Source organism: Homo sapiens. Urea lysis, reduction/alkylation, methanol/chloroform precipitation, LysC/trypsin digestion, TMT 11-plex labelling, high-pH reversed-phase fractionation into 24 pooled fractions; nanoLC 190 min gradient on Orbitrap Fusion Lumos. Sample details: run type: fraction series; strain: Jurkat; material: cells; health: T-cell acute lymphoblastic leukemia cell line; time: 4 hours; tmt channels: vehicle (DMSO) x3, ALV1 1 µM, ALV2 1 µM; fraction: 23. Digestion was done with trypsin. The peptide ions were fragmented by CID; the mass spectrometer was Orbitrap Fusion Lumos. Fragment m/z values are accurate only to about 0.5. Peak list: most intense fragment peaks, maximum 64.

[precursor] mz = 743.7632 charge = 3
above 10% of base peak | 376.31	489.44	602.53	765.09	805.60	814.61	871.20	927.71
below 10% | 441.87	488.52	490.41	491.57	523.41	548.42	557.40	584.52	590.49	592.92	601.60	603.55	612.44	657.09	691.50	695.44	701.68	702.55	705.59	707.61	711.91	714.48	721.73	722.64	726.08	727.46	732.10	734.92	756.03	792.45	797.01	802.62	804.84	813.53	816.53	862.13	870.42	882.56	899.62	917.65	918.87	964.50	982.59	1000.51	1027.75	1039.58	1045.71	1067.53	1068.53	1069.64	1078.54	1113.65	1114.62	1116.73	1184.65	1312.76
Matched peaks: y1 at 376.31 | y2 at 489.44 | y3 at 602.53 | y4 at 701.68 | y5 at 802.62 | y6 at 917.65 | y7²⁺ at 523.41 | y8 at 1116.73 | b5 at 816.53 | b8 at 1113.65 | b8²⁺ at 557.40 | b9 at 1184.65 | b9²⁺ at 592.92 | b10 at 1312.76 | b11²⁺ at 714.48 | b13²⁺ at 814.61 | b14²⁺ at 871.20 | b15²⁺ at 927.71 | b8-H2O²⁺ at 548.42 | b13-H2O²⁺ at 805.60 | b14-H2O²⁺ at 862.13 | y2 iso1 at 490.41 | y3 iso1 at 603.55 | b8 iso1 at 1114.62
Putative peptide: [TMT6plex]-IEETNPSLAQDTVIIK[TMT6plex] 99%
Modified residues: a TMT 6/10/11-plex tag on the N-terminus and a TMT 6/10/11-plex tag on K16; Formula: C93[13C]8H171N21[15N]2O32; Calculated mass: 2228.2670 Da; Mass error: +0.4 ppm; Share of listed intensity explained: 81%; Observed mass: 2228.268 Da